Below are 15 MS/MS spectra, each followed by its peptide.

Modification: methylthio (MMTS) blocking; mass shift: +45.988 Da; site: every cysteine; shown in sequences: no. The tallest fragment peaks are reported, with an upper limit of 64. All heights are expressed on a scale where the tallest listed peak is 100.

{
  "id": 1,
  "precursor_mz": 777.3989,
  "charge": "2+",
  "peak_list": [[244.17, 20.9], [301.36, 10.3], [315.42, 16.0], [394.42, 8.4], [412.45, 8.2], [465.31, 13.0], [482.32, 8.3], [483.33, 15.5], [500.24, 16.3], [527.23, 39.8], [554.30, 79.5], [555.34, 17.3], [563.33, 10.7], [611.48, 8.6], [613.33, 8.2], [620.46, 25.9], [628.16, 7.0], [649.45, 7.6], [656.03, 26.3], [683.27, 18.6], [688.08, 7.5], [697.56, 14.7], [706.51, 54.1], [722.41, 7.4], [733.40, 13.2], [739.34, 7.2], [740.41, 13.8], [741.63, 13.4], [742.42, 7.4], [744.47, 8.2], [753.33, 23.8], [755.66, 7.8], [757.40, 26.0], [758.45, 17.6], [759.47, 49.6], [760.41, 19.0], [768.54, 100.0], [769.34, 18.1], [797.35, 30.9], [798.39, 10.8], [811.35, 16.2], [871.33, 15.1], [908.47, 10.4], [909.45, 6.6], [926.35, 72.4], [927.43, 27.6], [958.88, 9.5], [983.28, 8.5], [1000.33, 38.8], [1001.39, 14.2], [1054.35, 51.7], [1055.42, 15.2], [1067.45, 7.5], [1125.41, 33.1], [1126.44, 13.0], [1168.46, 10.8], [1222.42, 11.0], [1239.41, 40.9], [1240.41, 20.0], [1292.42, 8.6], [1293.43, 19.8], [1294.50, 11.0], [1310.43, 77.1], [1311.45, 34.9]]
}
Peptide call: AATANAKENEPAAAPK [0.99]
Taxon: Bemisia tabaci
Explained peaks:
  244.17 y2 or b3
  500.24 b6
  554.30 y6
  555.34 y6 iso1
  563.33 y11(2+)
  620.46 y12(2+) or b13(2+)
  628.16 b7
  656.03 y13(2+) or b14(2+)
  683.27 y7
  706.51 y14(2+)
  739.34 b8-H2O
  757.40 b8
  768.54 parent-H2O(2+)
  797.35 y8
  798.39 y8 iso1
  871.33 b9
  926.35 y9
  927.43 y9 iso1
  983.28 b10-NH3
  1000.33 b10
  1001.39 b10 iso1
  1054.35 y10
  1055.42 y10 iso1
  1125.41 y11
  1126.44 y11 iso1
  1168.46 b12
  1222.42 b13-NH3 or y12-NH3
  1239.41 y12 or b13
  1292.42 b14-H2O or y13-H2O
  1293.43 b14-NH3 or y13-NH3
  1310.43 y13 or b14

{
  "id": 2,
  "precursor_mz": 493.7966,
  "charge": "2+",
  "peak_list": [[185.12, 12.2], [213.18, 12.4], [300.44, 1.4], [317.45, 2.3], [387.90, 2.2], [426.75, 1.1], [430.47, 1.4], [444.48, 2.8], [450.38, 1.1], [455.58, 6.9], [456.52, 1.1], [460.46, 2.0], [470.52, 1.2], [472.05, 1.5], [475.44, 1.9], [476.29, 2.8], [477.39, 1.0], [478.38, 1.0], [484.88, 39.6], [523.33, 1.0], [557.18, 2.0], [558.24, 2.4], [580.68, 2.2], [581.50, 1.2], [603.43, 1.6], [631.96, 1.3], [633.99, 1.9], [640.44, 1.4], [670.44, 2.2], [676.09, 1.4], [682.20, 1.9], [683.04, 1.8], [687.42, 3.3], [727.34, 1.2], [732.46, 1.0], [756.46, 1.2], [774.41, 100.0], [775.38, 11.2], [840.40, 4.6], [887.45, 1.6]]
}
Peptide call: VISEQIGIK [0.99]
Taxon: Bemisia tabaci
Explained peaks:
  185.12 a2
  213.18 b2
  317.45 y3
  387.90 y7(2+)
  444.48 y8(2+)
  484.88 parent-H2O(2+)
  558.24 y5
  687.42 y6
  774.41 y7
  775.38 y7 iso1
  840.40 b8

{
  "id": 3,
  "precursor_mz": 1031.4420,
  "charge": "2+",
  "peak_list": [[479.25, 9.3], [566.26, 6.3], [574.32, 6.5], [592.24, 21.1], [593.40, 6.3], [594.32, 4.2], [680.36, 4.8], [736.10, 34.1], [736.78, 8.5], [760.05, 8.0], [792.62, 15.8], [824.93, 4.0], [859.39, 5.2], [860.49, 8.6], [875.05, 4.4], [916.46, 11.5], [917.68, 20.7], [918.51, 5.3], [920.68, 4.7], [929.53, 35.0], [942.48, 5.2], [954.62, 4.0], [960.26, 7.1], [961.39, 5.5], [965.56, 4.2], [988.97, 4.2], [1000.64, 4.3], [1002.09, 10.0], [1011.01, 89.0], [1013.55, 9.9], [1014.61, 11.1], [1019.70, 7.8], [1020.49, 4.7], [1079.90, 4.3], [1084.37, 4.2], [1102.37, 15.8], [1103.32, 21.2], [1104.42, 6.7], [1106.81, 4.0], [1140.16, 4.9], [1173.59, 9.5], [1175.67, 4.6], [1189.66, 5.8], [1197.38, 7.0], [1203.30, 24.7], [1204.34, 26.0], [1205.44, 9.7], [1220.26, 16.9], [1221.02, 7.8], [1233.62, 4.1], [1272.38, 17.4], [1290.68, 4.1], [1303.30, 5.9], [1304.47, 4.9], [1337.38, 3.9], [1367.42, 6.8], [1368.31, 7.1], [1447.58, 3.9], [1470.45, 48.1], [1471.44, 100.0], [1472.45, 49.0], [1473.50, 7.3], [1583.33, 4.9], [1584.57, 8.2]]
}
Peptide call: DTCLLPAVTGECSNYVER [0.90]
Taxon: Bemisia tabaci
Explained peaks:
  479.25 b4
  566.26 y4
  574.32 b5-H2O
  592.24 b5
  593.40 b5 iso1
  680.36 y5
  736.10 y13(2+)
  792.62 y14(2+)
  859.39 b8
  916.46 y7
  942.48 b9-H2O
  960.26 b9
  961.39 b9 iso1
  1084.37 y9-H2O
  1102.37 y9
  1203.30 y10
  1470.45 y13

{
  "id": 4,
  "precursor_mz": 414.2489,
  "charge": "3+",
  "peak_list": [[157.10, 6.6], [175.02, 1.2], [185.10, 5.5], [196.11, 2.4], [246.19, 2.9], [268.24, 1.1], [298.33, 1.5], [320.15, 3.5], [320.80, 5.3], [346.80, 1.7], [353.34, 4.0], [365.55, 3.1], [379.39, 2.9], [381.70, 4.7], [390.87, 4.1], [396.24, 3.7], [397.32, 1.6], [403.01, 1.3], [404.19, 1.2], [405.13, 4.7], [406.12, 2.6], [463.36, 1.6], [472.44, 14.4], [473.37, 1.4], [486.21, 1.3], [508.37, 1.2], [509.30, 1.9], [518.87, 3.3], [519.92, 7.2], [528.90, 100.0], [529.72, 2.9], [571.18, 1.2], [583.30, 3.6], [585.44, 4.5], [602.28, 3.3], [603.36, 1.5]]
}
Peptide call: ALLVDKDKNPK [0.99]
Taxon: Bemisia tabaci
Explained peaks:
  157.10 a2
  185.10 b2
  320.80 b6(2+)
  472.44 y8(2+)
  528.90 y9(2+)
  585.44 y10(2+)

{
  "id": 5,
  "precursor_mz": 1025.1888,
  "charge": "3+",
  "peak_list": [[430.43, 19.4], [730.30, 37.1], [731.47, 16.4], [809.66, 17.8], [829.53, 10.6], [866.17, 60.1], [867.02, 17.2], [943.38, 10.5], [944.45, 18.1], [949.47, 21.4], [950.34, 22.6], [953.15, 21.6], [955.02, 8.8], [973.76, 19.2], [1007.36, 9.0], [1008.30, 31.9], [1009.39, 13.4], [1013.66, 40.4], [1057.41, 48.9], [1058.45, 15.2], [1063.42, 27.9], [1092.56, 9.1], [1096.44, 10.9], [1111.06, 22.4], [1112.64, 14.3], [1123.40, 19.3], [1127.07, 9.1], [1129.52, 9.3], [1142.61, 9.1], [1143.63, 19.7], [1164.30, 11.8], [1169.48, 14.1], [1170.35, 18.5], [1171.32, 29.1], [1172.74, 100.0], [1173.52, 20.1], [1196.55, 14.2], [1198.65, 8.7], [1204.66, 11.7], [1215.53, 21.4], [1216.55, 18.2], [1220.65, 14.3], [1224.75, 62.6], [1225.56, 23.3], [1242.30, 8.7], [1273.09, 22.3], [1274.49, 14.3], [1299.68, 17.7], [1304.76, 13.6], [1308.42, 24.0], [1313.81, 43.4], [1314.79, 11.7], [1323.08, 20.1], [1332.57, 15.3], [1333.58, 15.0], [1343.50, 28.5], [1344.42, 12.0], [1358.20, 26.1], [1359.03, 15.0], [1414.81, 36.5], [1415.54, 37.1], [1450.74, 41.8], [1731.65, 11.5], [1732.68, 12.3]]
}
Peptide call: TPFLPFFVGYYGNNIQSANNVNSVALAR [0.90]
Explained peaks:
  730.30 y7
  731.47 y7 iso1
  809.66 b14(2+)
  829.53 y8
  866.17 b15(2+)
  943.38 y9
  949.47 b8
  953.15 y18(2+)
  973.76 b17(2+)
  1057.41 y10
  1058.45 y10 iso1
  1063.42 y20(2+)
  1112.64 y21(2+)
  1123.40 b20(2+)
  1169.48 b10
  1172.74 b21(2+)
  1215.53 y12
  1216.55 y12 iso1
  1220.65 b22-H2O(2+)
  1273.09 b23(2+)
  1308.42 y24(2+)
  1313.81 b24-H2O(2+)
  1323.08 b24(2+)
  1332.57 b11
  1333.58 b11 iso1
  1343.50 y13
  1344.42 y13 iso1
  1358.20 b25(2+)
  1414.81 b26(2+)

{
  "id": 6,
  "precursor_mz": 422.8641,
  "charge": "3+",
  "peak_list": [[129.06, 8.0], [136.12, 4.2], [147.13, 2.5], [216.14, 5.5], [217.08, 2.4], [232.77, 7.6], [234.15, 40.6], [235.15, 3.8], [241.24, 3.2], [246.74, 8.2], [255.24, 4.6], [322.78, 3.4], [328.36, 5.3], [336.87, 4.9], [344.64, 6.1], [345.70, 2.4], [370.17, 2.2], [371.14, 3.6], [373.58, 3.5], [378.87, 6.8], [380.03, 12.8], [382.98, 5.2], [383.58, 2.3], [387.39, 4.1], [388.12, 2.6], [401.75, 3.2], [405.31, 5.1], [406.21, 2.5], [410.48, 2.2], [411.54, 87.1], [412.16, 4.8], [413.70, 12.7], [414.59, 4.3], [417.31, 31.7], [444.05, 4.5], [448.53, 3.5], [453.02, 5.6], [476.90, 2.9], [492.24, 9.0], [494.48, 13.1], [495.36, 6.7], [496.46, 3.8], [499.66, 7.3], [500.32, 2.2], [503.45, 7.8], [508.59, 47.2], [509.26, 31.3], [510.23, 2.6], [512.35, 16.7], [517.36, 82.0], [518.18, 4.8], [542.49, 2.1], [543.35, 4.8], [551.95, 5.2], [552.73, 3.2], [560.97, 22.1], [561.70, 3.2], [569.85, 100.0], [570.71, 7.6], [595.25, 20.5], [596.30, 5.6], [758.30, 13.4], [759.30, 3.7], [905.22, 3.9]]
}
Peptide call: KDAGHYTMESK [0.99]
Explained peaks:
  129.06 y1-H2O
  136.12 Imm-Y
  147.13 y1
  234.15 y2
  255.24 b5(2+)
  380.03 y6(2+)
  476.90 y8(2+)
  492.24 b5-NH3
  509.26 b5
  510.23 b5 iso1
  512.35 y9(2+)
  517.36 b9(2+)
  560.97 b10(2+) or y10-H2O(2+)
  569.85 y10(2+)
  595.25 y5
  596.30 y5 iso1
  758.30 y6
  759.30 y6 iso1

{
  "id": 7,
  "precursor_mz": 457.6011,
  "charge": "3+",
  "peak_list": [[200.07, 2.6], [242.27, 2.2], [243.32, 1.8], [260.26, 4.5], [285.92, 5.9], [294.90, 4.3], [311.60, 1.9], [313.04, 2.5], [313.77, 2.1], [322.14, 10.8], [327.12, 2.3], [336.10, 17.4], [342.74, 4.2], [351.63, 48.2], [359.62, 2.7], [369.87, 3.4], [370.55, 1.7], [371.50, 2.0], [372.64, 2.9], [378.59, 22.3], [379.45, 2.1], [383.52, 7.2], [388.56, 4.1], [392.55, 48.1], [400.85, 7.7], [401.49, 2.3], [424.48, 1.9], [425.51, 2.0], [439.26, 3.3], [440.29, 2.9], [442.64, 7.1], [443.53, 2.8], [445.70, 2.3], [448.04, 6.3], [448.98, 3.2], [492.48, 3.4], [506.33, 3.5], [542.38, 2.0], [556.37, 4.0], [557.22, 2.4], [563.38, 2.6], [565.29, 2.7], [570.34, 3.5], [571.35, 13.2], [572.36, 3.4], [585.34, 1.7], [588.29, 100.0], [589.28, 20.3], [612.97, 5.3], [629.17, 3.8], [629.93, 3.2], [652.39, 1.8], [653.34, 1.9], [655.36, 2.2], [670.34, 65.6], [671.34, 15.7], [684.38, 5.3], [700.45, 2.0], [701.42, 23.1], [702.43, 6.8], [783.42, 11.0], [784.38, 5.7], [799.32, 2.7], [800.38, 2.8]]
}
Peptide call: IKEAEVIEAQIK [0.99]
Explained peaks:
  260.26 y2
  336.10 b6(2+)
  351.63 y6(2+)
  392.55 b7(2+)
  400.85 y7(2+)
  571.35 b5
  572.36 b5 iso1
  588.29 y5
  589.28 y5 iso1
  670.34 b6
  671.34 b6 iso1
  701.42 y6
  702.43 y6 iso1
  783.42 b7
  784.38 b7 iso1
  800.38 y7

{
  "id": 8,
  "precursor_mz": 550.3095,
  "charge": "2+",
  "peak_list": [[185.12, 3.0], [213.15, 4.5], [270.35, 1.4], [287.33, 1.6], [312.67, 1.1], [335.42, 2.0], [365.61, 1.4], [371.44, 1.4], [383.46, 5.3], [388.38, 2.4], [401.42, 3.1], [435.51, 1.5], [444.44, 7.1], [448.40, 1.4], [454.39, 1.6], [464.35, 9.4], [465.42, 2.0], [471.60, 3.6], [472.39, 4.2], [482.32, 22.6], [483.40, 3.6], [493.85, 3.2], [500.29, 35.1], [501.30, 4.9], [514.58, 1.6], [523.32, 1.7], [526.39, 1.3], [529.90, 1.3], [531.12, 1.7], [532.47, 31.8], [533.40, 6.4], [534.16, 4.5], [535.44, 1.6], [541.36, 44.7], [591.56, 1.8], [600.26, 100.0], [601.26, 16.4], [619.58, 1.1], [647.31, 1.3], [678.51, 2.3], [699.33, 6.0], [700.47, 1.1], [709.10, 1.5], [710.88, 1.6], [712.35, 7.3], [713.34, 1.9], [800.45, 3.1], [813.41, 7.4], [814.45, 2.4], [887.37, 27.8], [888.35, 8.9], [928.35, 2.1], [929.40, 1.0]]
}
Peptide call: LVSTVPEAQR [0.99]
Explained peaks:
  185.12 a2
  213.15 b2
  444.44 y8(2+)
  472.39 a5
  482.32 b5-H2O
  483.40 b5-H2O iso1
  493.85 y9(2+)
  500.29 b5
  501.30 b5 iso1
  541.36 parent-H2O(2+)
  600.26 y5
  601.26 y5 iso1
  699.33 y6
  700.47 y6 iso1
  800.45 y7
  887.37 y8
  888.35 y8 iso1

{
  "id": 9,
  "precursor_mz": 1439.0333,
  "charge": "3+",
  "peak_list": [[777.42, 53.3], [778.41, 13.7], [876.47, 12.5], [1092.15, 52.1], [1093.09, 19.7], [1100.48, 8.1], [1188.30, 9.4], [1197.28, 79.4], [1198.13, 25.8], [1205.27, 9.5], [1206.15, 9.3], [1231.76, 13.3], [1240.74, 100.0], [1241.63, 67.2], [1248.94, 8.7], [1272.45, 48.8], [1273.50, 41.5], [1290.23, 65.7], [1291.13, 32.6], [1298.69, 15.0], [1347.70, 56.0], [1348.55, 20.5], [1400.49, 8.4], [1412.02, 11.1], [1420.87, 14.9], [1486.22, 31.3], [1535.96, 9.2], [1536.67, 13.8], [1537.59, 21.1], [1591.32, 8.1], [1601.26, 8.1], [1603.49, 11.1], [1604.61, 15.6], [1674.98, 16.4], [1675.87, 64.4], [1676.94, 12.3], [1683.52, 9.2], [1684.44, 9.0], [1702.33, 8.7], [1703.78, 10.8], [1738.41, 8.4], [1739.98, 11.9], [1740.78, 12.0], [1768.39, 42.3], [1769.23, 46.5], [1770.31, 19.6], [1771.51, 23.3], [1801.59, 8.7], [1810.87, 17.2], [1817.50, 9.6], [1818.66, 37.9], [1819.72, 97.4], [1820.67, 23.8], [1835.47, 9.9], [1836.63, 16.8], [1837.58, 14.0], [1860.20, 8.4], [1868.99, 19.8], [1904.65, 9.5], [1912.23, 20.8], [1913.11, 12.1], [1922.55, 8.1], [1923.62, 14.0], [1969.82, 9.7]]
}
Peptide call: TM(+15.99)EDSVTGECETLYDVSPLPEITLQTKPWLVPFPNFR [0.99]
Explained peaks:
  777.42 y6
  778.41 y6 iso1
  876.47 y7
  1092.15 y18(2+)
  1188.30 y20-H2O(2+)
  1197.28 y20(2+)
  1240.74 y21(2+)
  1272.45 y10
  1273.50 y10 iso1
  1290.23 y22(2+)
  1347.70 y23(2+)
  1486.22 y25(2+)
  1536.67 y26(2+)
  1601.26 y27(2+)
  1739.98 y29(2+)
  1768.39 y30(2+)
  1818.66 b32(2+)
  1904.65 b17-H2O
  1912.23 y33(2+)
  1922.55 b17
  1969.82 y34(2+)

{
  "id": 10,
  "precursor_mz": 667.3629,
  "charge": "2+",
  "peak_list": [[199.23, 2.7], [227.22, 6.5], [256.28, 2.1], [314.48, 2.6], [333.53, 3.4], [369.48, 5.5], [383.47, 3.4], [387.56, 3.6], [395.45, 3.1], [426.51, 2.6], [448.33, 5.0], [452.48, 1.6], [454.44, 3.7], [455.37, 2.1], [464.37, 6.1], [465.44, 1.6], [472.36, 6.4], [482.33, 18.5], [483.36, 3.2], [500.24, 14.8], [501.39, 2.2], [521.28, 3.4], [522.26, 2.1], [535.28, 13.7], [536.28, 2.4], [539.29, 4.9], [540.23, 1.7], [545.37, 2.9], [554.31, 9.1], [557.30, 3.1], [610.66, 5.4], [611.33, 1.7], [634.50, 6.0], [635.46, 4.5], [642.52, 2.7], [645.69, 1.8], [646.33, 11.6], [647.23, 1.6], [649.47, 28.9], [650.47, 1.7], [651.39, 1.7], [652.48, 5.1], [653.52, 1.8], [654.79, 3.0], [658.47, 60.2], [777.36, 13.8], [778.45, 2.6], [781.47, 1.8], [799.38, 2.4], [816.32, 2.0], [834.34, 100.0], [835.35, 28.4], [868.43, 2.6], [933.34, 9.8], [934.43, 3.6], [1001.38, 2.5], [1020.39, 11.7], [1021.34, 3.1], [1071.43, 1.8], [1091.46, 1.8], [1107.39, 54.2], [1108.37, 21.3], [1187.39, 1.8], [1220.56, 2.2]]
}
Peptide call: ILSSVGIESDSVK [0.99]
Taxon: Bemisia tabaci
Explained peaks:
  199.23 a2
  227.22 b2
  448.33 y4
  472.36 a5
  482.33 b5-H2O
  483.36 b5-H2O iso1
  500.24 b5
  501.39 b5 iso1
  535.28 y5
  536.28 y5 iso1
  539.29 b6-H2O
  540.23 b6-H2O iso1
  554.31 y11(2+)
  557.30 b6
  646.33 y6-H2O
  652.48 b7-H2O
  653.52 b7-H2O iso1
  658.47 parent-H2O(2+)
  777.36 y7
  778.45 y7 iso1
  799.38 b8
  834.34 y8
  835.35 y8 iso1
  868.43 b9-H2O
  933.34 y9
  934.43 y9 iso1
  1001.38 b10
  1020.39 y10
  1021.34 y10 iso1
  1107.39 y11
  1108.37 y11 iso1
  1220.56 y12

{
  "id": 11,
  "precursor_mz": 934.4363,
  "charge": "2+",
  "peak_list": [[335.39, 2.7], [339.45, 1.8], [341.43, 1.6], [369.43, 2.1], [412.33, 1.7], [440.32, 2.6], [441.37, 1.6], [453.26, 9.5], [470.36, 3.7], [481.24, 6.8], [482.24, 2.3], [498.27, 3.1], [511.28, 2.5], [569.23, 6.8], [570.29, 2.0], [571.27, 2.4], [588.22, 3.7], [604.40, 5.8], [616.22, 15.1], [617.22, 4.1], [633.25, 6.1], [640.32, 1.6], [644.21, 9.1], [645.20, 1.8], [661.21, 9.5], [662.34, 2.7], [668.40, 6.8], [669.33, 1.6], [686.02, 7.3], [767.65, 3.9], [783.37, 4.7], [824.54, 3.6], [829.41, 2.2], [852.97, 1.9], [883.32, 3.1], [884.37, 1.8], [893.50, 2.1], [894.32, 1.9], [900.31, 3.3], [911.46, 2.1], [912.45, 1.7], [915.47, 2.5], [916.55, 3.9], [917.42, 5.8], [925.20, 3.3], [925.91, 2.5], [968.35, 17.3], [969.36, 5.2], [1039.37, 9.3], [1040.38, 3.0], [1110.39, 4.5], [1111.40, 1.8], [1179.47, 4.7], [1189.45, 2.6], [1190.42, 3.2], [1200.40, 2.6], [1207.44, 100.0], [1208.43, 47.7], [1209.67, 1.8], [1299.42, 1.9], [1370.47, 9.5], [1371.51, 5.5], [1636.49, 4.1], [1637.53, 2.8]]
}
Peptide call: YGNYYPAAGQDVSLHGR [0.99]
Taxon: Bemisia tabaci
Explained peaks:
  569.23 y5
  570.29 y5 iso1
  604.40 y12(2+)
  633.25 a5
  644.21 b5-NH3
  645.20 b5-NH3 iso1
  661.21 b5
  662.34 b5 iso1
  668.40 y6
  669.33 y6 iso1
  783.37 y7
  824.54 y15(2+)
  829.41 b7
  883.32 b8-NH3
  884.37 b8-NH3 iso1
  900.31 b8
  911.46 y8
  925.20 parent-H2O(2+)
  968.35 y9
  969.36 y9 iso1
  1039.37 y10
  1040.38 y10 iso1
  1110.39 y11
  1111.40 y11 iso1
  1189.45 y12-H2O
  1190.42 y12-NH3
  1200.40 b11
  1207.44 y12
  1208.43 y12 iso1
  1299.42 b12
  1370.47 y13
  1371.51 y13 iso1
  1636.49 b15
  1637.53 b15 iso1

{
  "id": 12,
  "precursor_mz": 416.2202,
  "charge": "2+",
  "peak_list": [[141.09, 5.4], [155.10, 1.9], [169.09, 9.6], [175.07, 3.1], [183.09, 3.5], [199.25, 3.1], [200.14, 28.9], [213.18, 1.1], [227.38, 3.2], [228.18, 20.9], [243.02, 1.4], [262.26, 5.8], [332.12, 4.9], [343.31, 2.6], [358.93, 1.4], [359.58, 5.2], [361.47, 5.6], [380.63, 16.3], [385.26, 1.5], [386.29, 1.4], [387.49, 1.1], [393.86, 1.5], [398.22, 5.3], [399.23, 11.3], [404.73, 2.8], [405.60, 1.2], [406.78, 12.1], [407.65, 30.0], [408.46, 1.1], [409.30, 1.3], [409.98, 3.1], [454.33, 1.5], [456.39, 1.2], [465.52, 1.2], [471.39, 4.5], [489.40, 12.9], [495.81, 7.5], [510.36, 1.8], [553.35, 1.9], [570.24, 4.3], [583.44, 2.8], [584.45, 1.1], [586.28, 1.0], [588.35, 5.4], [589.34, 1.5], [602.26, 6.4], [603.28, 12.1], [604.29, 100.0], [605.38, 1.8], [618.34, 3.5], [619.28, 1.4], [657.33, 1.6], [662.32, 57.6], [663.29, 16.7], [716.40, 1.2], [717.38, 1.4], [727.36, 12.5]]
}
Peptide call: NLDQVSR [0.99]
Explained peaks:
  175.07 y1
  200.14 a2
  228.18 b2
  262.26 y2
  361.47 y3
  407.65 parent-H2O(2+)
  489.40 y4
  570.24 b5
  604.29 y5
  605.38 y5 iso1

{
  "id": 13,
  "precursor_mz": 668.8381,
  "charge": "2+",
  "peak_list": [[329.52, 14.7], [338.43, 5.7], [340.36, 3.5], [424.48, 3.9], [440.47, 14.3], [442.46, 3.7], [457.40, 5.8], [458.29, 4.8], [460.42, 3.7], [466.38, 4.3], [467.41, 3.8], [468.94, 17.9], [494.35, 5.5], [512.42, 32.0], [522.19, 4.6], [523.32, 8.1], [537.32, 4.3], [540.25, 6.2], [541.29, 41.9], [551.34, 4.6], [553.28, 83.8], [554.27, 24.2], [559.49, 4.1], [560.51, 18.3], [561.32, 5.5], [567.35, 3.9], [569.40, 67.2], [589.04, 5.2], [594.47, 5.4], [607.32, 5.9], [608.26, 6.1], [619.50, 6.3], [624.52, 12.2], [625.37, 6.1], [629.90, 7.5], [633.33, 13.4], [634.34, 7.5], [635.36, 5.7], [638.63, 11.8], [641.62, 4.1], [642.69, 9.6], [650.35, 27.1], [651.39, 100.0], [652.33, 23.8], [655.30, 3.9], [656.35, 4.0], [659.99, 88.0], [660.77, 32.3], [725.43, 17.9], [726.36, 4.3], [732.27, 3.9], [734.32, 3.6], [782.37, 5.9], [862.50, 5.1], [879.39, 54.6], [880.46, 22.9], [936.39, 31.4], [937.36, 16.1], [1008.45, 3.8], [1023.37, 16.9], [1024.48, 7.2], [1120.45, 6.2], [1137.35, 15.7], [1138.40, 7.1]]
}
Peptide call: AQNSGPGGPNKGPR [0.99]
Taxon: Bemisia tabaci
Explained peaks:
  440.47 y9(2+)
  457.40 y4
  468.94 y10(2+)
  512.42 y11(2+)
  553.28 y5-H2O
  569.40 y12(2+)
  624.52 y13-H2O(2+)
  633.33 y13(2+)
  650.35 y6-H2O
  659.99 parent-H2O(2+)
  725.43 y7
  726.36 y7 iso1
  782.37 y8
  879.39 y9
  936.39 y10
  937.36 y10 iso1
  1008.45 b11
  1023.37 y11
  1024.48 y11 iso1
  1120.45 y12-NH3
  1137.35 y12
  1138.40 y12 iso1

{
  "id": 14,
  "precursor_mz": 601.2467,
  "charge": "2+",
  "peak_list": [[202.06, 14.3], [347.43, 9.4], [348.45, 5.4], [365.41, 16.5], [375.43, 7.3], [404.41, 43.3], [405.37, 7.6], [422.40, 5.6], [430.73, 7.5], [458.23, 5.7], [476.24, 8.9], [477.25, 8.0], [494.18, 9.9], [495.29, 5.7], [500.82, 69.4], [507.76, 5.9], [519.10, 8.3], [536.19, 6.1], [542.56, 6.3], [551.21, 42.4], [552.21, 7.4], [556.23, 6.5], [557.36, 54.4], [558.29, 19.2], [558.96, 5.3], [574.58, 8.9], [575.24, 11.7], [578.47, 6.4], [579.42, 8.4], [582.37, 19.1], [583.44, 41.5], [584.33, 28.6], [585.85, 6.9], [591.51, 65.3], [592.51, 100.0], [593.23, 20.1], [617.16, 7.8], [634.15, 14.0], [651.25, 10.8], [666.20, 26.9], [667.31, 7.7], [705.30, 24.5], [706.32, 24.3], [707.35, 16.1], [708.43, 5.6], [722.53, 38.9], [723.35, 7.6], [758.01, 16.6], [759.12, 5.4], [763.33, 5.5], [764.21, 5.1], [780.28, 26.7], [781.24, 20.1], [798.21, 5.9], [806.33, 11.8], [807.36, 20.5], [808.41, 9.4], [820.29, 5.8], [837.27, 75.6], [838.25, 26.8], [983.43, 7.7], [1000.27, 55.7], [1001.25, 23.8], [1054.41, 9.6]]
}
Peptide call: SNYGNDFGGDR [0.99]
Taxon: Bemisia tabaci
Explained peaks:
  202.06 b2
  500.82 y9(2+)
  519.10 b5-NH3
  536.19 b5
  551.21 y5
  552.21 y5 iso1
  592.51 parent-H2O(2+)
  634.15 b6-NH3
  651.25 b6
  666.20 y6
  667.31 y6 iso1
  763.33 y7-NH3
  780.28 y7 or b7-H2O
  798.21 b7
  820.29 y8-NH3
  837.27 y8
  983.43 y9-NH3
  1000.27 y9
  1001.25 y9 iso1

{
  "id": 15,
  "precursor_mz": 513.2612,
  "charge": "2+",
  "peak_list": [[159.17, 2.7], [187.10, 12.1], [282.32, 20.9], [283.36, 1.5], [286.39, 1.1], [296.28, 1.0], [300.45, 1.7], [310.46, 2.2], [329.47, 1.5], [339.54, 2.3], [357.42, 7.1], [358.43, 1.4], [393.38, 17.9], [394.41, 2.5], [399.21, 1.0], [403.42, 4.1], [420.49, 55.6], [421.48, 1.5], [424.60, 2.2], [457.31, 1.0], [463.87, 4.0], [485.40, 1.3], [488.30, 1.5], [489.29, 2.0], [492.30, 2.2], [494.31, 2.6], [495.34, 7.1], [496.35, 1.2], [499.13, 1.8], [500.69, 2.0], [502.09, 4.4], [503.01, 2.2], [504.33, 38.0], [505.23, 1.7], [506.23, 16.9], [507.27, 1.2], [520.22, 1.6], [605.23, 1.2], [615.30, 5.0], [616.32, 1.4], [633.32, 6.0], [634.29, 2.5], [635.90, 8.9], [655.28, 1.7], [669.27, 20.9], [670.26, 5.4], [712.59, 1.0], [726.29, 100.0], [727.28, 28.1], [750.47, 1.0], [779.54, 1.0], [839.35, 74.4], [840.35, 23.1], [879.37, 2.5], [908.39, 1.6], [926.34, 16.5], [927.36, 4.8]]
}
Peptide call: VSIGYLPCK [0.99]
Explained peaks:
  159.17 a2
  187.10 b2
  420.49 y7(2+)
  463.87 y8(2+)
  492.30 a5
  502.09 b5-H2O
  504.33 parent-H2O(2+)
  506.23 y4
  507.27 y4 iso1
  615.30 b6-H2O
  616.32 b6-H2O iso1
  633.32 b6
  634.29 b6 iso1
  669.27 y5
  670.26 y5 iso1
  726.29 y6
  727.28 y6 iso1
  839.35 y7
  840.35 y7 iso1
  879.37 b8
  926.34 y8
  927.36 y8 iso1

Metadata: The biological source of the sample is Bemisia tabaci. Recorded for this sample: material: whole adult insects; medium: cotton seedlings. Proteins were proteolysed with trypsin. The data come from LTQ Orbitrap Velos. Fragment masses are of low resolution, good to about 0.5 m/z.